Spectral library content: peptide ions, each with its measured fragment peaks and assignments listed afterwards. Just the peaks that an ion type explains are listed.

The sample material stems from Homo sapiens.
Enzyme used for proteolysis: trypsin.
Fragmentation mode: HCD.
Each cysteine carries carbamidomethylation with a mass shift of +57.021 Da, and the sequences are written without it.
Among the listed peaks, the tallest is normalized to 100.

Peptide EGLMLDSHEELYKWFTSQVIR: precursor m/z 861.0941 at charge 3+
110.071[44] imm. H
120.080[99] imm. F
136.075[72] imm. Y
175.118[53] y1+
187.071[61] b2+
292.165[17] int. YK
300.155[75] b3+
413.184[8] b4-H2O+
431.195[10] b4+
469.168[6] int. DSHE
483.183[7] int. SHEE
515.330[6] y4+
582.827[11] y9++
583.331[12] y9++ iso1
602.360[24] y5+
703.408[63] y6+
850.477[97] y7+
961.994[9] y15++
1036.555[100] y8+
1123.462[11] b10-H2O+
1164.655[23] y9+
1165.653[28] y9+ iso1
1236.544[13] b11-H2O+
1237.557[15] b11-H2O+ iso1
1254.561[15] b11+
1255.561[21] b11+ iso1
1327.720[17] y10+
1328.717[20] y10+ iso1
1399.624[8] b12-H2O+
1417.627[11] b12+
1418.629[16] b12+ iso1
1440.798[7] y11+
1441.805[12] y11+ iso1
1569.842[7] y12+
1570.838[11] y12+ iso1
1698.883[3] y13+
Probability: 0.99

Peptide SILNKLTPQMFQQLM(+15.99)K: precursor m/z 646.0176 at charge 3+
120.081[7] imm. F
129.102[18] y1-H2O+
147.113[6] y1+
173.128[100] a2+
201.123[21] b2+
226.118[12] int. PQ
228.134[4] int. LN
243.145[6] int. NK
276.135[3] y2-H2O+
294.148[6] y2+
314.207[2] b3+
343.234[3] y3-CH4SO+
356.229[6] int. LNK
357.158[2] int. PQM
404.193[1] int. FQQ
407.232[3] y3+
457.276[5] int. NKLT
469.313[7] int. ILNK
535.291[3] y4+
551.789[3] y9-CH4SO++
583.788[6] y9++
651.418[2] b6-H2O+
663.349[4] y5+
669.428[4] b6+
746.418[5] y6-CH4SO+
752.466[2] b7-H2O+
770.476[8] b7+
810.416[8] y6+
868.462[3] y14++
868.966[3] y14++ iso1
877.460[6] y7-CH4SO+
941.458[8] y7+
995.587[2] b9+
1005.525[1] y8-CH4SO+
1052.491[2] y8-NH3+
1069.521[2] y8+
1102.570[10] y9-CH4SO+
1149.546[2] y9-NH3+
1166.569[14] y9+
1203.619[4] y10-CH4SO+
1267.618[6] y10+
1316.707[2] y11-CH4SO+
1380.703[2] y11+
Probability: 0.99

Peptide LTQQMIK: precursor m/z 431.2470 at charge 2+
129.102[100] y1-H2O+
147.113[54] y1+
187.144[44] a2+
215.139[19] b2+
260.196[15] y2+
358.172[15] int. TQQ
391.237[12] y3+
489.212[13] int. TQQM
519.297[14] y4+
630.329[23] y5-NH3+
647.355[26] y5+
730.390[4] y6-H2O+
748.400[55] y6+
Probability: 0.99

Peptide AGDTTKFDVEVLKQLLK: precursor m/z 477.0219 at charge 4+
120.081[34] imm. F
129.102[100] y1-H2O+
130.086[30] y1-NH3+
147.113[42] y1+
421.297[6] y7++
483.329[8] y4-H2O+
612.015[17] y16+++
730.447[8] y12++
742.517[23] y6+
841.585[13] y7+
970.627[7] y8+
1184.718[2] y10+
1331.794[2] y11+
Probability: 0.99